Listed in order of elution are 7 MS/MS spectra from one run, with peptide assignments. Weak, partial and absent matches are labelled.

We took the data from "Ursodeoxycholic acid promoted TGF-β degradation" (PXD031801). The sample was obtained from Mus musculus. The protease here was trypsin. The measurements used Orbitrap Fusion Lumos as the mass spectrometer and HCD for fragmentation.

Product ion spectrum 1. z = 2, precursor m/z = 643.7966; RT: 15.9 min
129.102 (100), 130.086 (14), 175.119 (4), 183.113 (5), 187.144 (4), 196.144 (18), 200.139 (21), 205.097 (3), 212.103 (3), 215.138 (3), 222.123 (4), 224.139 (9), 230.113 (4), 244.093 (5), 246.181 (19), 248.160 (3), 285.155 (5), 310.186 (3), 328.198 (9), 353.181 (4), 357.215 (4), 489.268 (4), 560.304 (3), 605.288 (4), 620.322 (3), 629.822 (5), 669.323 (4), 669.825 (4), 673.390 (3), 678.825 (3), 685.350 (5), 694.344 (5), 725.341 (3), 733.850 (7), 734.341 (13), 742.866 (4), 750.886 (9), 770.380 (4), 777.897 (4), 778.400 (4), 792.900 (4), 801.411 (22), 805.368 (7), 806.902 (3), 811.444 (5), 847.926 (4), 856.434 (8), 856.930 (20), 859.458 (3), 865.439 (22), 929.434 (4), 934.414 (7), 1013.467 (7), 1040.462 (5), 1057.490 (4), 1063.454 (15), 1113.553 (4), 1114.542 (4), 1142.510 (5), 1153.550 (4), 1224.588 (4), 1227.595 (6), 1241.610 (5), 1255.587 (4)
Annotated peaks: no assignments
Proposed peptide: none found

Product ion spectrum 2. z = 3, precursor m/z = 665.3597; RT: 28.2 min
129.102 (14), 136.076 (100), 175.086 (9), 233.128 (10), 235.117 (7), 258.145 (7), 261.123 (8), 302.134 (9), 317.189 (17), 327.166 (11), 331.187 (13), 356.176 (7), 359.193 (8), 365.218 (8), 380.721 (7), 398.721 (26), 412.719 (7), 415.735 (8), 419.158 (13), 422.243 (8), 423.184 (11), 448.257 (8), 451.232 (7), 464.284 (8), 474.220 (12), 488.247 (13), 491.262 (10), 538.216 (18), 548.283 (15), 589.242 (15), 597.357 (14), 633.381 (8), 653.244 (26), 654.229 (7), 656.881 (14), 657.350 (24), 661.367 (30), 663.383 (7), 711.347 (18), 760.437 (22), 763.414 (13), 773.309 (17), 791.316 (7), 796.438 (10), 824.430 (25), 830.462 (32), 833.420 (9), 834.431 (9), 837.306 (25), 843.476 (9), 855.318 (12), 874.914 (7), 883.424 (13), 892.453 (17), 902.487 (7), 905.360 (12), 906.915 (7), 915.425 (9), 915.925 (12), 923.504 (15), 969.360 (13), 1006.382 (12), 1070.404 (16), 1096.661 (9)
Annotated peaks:
y7 830.462
y7(2+) 415.735
b8 902.487
y1-18 129.102
y2-18 258.145
y16-17(2+) 923.504
immonium Y 136.076
Proposed peptide: MKPLM(diox)GVIYVPLTDKEK
Reliability: doubtful
Other possibilities: M(diox)KPLMGVIYVPLTDKEK [doubtful]
These differ only in where the modification sits.

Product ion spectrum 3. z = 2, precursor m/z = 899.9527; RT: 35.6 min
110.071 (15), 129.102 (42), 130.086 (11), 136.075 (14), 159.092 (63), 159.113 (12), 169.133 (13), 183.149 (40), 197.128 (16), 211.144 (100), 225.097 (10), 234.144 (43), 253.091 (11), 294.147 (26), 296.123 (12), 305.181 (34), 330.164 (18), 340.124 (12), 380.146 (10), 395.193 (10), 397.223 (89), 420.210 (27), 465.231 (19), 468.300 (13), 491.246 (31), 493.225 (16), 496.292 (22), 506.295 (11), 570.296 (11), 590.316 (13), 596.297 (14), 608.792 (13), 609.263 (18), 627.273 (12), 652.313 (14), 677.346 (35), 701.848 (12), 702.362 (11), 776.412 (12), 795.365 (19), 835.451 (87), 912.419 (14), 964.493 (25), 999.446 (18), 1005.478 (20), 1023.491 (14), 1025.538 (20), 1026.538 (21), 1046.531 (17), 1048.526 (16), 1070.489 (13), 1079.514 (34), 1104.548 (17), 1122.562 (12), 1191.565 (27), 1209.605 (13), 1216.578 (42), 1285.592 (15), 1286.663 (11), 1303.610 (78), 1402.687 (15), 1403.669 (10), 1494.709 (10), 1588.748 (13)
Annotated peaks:
y2 234.144
y3 305.181
y4 420.210
y5 491.246
y6 590.316
y7 677.346
y8 776.412
y10 964.493
y11 1079.514
y12 1216.578
y12(2+) 608.792
y13 1303.610
y13(2+) 652.313
y14 1402.687
y14(2+) 701.848
y15 1588.748
b2 211.144
b3 397.223
b4 496.292
b9 1023.491
b10 1122.562
b11 1209.605
b14 1494.709
y1-18 129.102
y1-17 130.086
y13-18 1285.592
b6-18 702.362
b9-18 1005.478
b10-18 1104.548
b11-18 1191.565
b11-18(2+) 596.297
a2 183.149
a4 468.300
SH internal 225.097
HD internal 253.091
SHD internal 340.124
immonium H 110.071
immonium W 159.092
Proposed peptide: (+26)-LAWVSHDSTVSVADASK
Reliability: fairly confident
Other possibilities: none in contention
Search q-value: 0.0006
Protein's organism: Mus musculus

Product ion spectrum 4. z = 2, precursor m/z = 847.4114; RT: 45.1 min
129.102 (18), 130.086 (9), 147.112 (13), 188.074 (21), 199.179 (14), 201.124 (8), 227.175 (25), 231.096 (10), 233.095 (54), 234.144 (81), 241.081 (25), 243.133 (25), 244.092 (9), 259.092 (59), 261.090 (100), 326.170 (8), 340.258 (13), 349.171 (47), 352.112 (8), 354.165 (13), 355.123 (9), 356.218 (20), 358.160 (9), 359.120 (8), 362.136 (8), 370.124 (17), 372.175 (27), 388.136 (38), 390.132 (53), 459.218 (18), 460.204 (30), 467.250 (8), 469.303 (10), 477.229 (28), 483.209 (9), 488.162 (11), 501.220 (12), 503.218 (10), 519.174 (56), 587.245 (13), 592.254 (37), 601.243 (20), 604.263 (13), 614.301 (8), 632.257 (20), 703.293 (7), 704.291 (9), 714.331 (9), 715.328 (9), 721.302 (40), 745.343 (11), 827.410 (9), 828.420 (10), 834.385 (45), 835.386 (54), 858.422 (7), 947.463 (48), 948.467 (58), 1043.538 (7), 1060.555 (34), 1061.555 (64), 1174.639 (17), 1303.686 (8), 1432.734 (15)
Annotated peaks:
y1 147.112
y2 234.144
y3 349.171
y4 477.229
y5 592.254
y6 721.302
y7 834.385
y8 947.463
y9 1060.555
y1-18 129.102
y1-17 130.086
y4-18 459.218
y4-17 460.204
y6-18 703.293
y9-17 1043.538
LLL internal 340.258
LLE internal 356.218
EDL internal 358.160
DQN(deam) internal 359.120
LLLE internal 469.303
EDQN(deam) internal 488.162
Proposed peptide: FEEDLLLLEDQN(deam)SK
Reliability: confident
Other possibilities: none in contention
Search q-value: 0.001
Protein's organism: Mus musculus

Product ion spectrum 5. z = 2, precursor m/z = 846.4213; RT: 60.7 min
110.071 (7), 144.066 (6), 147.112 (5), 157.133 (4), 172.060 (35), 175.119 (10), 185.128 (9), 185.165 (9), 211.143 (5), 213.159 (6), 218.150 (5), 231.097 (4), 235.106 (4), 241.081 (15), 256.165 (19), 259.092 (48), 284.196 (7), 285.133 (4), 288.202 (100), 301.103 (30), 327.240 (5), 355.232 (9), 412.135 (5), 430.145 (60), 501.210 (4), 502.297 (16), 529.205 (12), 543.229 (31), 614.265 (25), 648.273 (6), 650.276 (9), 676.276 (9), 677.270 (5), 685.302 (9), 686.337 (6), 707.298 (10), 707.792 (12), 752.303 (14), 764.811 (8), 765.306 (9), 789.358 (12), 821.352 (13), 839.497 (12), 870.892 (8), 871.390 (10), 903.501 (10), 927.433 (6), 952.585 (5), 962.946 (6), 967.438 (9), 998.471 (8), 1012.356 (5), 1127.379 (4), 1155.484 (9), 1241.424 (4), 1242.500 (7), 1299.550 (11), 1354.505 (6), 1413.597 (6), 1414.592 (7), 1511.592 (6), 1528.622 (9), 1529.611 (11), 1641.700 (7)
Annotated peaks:
y1 147.112
y2 218.150
y8 903.501
b4 529.205
b5 676.276
b6 789.358
y8-64 839.497
y9-64 952.585
a2 235.106
a4 501.210
immonium H 110.071
Proposed peptide: DFEHFLPM(ox)LQTVAK
Reliability: tentative
Other possibilities: none in contention

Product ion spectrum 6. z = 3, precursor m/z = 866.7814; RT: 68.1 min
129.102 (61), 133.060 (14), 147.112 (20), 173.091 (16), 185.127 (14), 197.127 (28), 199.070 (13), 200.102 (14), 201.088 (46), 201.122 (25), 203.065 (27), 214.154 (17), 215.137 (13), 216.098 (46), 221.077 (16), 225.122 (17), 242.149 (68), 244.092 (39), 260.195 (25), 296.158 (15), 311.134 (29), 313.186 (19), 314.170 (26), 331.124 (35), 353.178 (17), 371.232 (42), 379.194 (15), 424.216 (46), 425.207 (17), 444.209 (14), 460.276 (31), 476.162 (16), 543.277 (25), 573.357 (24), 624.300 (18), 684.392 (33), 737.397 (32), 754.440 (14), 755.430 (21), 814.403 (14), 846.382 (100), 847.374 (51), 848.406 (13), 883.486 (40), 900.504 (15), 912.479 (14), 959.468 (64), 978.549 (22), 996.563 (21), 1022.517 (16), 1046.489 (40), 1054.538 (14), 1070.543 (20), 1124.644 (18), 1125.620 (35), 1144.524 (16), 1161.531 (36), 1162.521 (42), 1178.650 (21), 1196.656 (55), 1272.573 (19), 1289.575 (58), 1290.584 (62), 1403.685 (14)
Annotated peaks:
y1 147.112
y2 260.195
y4 460.276
y5 573.357
y6 684.392
y7 755.430
y8 883.486
y9 996.563
y10 1125.620
y11 1196.656
b3 371.232
b5 543.277
b8 846.382
b9 959.468
b10 1046.489
b11 1161.531
b12 1289.575
y1-18 129.102
y9-18 978.549
y11-18 1178.650
b12-17 1272.573
AE-28 internal 173.091
IA internal 185.127
Q(-nh3)I-28 internal 197.127
QA internal 200.102
AE internal 201.088
LS internal 201.122
DS internal 203.065
QI-28 internal 214.154
DQ-28 internal 216.098
Q(-nh3)I internal 225.122
QI internal 242.149
DQ internal 244.092
AQ(-nh3)I internal 296.158
QAQ(-nh3) internal 311.134
QIA internal 313.186
IAE internal 314.170
SDQ internal 331.124
LQAQ(-nh3) internal 424.216
LSDQ internal 444.209
b12 iso1 1290.584
Proposed peptide: KLEGDSTDLSDQIAELQAQ(-nh3)IAELK
Reliability: leaning
Other possibilities: none in contention

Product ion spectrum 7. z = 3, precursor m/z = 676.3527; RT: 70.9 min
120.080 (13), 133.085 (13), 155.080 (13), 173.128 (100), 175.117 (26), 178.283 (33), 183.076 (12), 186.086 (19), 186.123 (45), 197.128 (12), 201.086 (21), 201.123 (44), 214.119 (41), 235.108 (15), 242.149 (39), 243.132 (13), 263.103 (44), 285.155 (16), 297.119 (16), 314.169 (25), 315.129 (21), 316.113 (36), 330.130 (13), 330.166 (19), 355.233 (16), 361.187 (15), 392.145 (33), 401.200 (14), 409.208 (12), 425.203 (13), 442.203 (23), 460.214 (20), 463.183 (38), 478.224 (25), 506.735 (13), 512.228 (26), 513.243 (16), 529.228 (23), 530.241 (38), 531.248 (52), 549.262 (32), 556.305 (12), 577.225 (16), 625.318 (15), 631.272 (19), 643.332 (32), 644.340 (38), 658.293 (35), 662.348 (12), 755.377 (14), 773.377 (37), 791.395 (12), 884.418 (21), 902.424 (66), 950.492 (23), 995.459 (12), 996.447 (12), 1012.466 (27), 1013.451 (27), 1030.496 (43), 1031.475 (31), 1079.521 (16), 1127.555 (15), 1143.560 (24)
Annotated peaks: no assignments
Proposed peptide: no peptide assigned